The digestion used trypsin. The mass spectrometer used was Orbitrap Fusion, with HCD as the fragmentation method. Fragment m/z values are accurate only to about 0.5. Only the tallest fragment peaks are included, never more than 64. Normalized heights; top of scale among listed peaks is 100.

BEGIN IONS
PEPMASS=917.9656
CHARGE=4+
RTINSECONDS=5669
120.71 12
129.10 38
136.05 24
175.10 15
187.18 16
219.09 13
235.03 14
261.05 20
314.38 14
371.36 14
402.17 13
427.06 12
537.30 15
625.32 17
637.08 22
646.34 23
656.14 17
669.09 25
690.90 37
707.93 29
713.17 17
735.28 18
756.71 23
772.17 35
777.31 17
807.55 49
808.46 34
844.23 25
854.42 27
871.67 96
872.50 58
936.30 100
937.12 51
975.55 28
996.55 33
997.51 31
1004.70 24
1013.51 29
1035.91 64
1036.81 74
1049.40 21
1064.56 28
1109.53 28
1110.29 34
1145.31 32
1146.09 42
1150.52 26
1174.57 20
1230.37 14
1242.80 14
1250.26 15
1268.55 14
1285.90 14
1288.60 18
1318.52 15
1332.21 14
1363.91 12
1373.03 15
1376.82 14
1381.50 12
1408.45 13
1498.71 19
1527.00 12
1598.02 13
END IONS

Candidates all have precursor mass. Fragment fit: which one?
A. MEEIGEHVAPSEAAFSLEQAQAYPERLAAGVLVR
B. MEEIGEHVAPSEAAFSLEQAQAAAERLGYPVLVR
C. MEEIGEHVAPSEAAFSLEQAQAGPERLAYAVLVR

It is B, MEEIGEHVAPSEAAFSLEQAQAAAERLGYPVLVR.

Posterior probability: 99%
What each peak is:
y17^2+: 936.30
y16^2+: 871.67
y19^2+: 1035.91
y15^2+: 807.55
b13^2+: 690.90
y14^2+: 772.17
b9: 996.55
y21^2+: 1145.31
y13^2+: 707.93
y20^2+: 1109.53
Y immonium: 136.05
y11^2+: 637.08
b2: 261.05
y24^2+: 1288.60
y26^2+: 1373.03
y1: 175.10
y7^2+: 402.17
y26-18^2+: 1363.91